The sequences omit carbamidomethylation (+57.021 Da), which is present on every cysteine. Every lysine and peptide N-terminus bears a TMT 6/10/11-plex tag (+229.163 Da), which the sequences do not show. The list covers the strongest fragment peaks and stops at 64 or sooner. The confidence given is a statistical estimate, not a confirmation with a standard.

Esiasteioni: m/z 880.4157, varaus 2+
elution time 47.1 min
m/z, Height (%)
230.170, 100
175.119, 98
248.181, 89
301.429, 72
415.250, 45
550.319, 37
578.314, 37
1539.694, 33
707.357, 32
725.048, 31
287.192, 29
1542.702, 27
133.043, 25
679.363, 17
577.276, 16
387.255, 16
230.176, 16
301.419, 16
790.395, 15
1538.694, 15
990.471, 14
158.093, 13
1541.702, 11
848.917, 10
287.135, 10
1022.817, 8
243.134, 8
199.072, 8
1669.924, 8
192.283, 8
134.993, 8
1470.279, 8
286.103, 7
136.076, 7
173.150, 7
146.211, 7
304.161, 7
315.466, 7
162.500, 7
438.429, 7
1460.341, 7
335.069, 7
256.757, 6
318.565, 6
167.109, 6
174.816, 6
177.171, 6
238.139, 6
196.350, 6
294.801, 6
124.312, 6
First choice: GQYEM[Oxidation]LSECLER (very strong)
Modified residues: oxidation on M5
Elemental formula: C70[13C]4H119N18[15N]O26S2
Calculated mass: 1758.8120 Da
Error: +2.8 ppm
Share of listed intensity explained: 50%
Backbone bonds with an ion: 7 of 11
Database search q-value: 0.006
Measured neutral mass: 1758.817 Da
Stretches of unproven order: M5-E8, C9-L10
Peaks accounted for:
133.043 → C(cam) immonium
136.076 → Y immonium
158.093 → y1-NH3
175.119 → y1
230.170 → intact tag
287.135 → y2-NH3
287.192 → b1
304.161 → y2
387.255 → a2
415.250 → b2
550.319 → a3
577.276 → y4
578.314 → b3
679.363 → a4
707.357 → b4
790.395 → b5-CH4SO

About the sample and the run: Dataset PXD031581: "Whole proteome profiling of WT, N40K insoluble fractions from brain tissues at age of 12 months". The sample is from Mus musculus. Recorded for this sample: run type: fraction series; material: hippocampus; time: 12 months of age; extract: RIPA-insoluble fraction (8 M urea, 2% SDS); tmt mix: wild type and N40K transgenic; fraction: 30. Enzyme: trypsin. MS2 spectra: HCD, acquired on Q Exactive HF.